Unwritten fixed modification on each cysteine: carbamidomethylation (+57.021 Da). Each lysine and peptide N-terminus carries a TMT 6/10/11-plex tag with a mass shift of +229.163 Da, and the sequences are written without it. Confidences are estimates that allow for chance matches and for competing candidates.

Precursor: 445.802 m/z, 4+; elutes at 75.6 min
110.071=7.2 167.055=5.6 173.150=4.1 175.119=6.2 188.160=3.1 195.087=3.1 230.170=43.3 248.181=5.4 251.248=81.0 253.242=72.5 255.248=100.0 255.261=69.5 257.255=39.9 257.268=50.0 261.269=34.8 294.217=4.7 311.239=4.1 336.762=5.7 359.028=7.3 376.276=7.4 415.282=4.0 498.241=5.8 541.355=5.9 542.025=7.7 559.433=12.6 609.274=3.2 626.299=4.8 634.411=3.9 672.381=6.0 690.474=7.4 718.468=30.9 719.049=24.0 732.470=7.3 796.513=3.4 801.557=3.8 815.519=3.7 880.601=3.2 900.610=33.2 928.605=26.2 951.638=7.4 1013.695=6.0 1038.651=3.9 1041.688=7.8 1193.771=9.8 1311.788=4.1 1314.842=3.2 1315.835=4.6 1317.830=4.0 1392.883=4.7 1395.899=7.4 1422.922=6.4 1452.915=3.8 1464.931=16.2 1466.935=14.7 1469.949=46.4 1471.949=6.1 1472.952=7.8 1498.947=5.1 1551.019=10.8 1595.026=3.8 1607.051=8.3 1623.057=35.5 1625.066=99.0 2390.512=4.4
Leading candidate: KIEAFKK
P(correct): 90%
Next best: none
Formula: C73[13C]16H150N14[15N]4O18
Explained intensity: 9%
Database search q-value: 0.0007
From protein: Short transmembrane mitochondrial protein 1 (A0A3Q2E274)
Residues: 30-36
Precursor neutral mass: 1779.179 Da
Peak labels: {"376.276": "y1", "880.601": "y3", "951.638": "y4", "1193.771": "y6", "294.217": "b1++", "415.282": "b3++", "559.433": "a1", "801.557": "a3", "230.170": "whole tag"}

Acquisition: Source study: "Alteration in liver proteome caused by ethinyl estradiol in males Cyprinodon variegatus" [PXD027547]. The sample analysed here came from Cyprinodon variegatus. Conditions of this sample: run type: fraction series; material: liver; sex: male; TMT mix: 5 ethinyl estradiol 100 ng/L pools and 5 solvent control (DMSO) pools; time: 7 days exposure. Protease used: trypsin. Data were collected on LTQ Orbitrap Elite.